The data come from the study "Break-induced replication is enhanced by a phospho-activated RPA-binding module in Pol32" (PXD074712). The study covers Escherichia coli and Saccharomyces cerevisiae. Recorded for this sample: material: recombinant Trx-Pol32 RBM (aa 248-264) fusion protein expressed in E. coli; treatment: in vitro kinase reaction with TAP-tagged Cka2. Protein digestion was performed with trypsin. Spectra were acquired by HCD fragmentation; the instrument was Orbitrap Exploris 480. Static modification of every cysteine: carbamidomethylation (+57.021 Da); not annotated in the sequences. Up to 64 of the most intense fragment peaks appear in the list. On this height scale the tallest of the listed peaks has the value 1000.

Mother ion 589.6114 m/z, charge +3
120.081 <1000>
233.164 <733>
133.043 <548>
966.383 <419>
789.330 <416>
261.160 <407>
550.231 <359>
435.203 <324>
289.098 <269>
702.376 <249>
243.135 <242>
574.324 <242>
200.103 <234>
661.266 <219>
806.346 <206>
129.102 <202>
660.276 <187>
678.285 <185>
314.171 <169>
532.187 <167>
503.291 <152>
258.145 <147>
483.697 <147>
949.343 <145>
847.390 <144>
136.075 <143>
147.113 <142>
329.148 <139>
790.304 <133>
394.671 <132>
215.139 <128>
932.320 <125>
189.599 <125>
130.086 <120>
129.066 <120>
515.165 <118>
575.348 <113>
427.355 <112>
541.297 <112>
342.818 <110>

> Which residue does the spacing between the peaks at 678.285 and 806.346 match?
Peak-to-peak difference 128.061; matches glutamine (Q), residue mass 128.059.

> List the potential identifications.
FLLEAQVCQQDCQK
Confidence: 99%

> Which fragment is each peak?
immonium F (120.081) | y1-H2O (129.102) | y1-NH3 (130.086) | immonium C(cam) (133.043) | y1 (147.113) | AQ internal (200.103) | LE-CO internal (215.139) | a2 (233.164) | LE internal (243.135) | y2-NH3 (258.145) | b2 (261.160) | CQ internal (289.098) | LEA internal (314.171) | EAQ internal (329.148) | y6-H2O^2 (394.671) | y3 (435.203) | y7^2 (483.697) | b4 (503.291) | CQQD internal (532.187) | y4 (550.231) | b5 (574.324) | y5-H2O (660.276) | y5-NH3 (661.266) | y5 (678.285) | b6 (702.376) | y6-NH3 (789.330) | y6 (806.346) | y7-NH3 (949.343) | y7 (966.383)

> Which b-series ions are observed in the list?
b2, b4, b5 and b6.

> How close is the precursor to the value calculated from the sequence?
Taking 589.6115 as the calculated m/z, the error equals -0.2 ppm.

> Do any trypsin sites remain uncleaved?
There are none.